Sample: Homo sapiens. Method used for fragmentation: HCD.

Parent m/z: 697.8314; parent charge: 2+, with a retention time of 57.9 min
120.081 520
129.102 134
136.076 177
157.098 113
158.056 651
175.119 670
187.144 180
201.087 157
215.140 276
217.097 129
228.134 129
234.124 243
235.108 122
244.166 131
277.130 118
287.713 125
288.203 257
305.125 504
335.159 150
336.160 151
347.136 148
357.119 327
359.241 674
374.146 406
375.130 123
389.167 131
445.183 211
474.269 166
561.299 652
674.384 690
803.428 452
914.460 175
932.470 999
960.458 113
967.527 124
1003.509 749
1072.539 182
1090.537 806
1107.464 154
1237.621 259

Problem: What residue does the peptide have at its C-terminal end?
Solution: R = arginine.

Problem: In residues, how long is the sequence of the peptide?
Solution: 12 residues in total.

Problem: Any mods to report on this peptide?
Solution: Yes. On the peptide: carbamylation on the N-terminus.

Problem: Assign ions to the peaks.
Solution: 175.119 -> y1 +R | 288.203 -> y2 +I | 359.241 -> y3 +A | 474.269 -> y4 +D | 561.299 -> y5 +S | 674.384 -> y6 +I | 803.428 -> y7 +E | 932.470 -> y8 +E | 1003.509 -> y9 +A | 1090.537 -> y10 +S | 158.056 -> b1 +(carb)-N | 305.125 -> b2 +F | 1107.464 -> b10 | 914.460 -> y8-H2O | 1072.539 -> y10-H2O | 374.146 -> b3-H2O | 375.130 -> b3-NH3 | 445.183 -> b4-H2O | 277.130 -> a2 | 201.087 -> int(AE) | 217.097 -> int(FS-H2O) | 235.108 -> int(FS) | 120.081 -> Imm-F

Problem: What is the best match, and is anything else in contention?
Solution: (carb)-NFSAEEISDAIR
Confidence: firm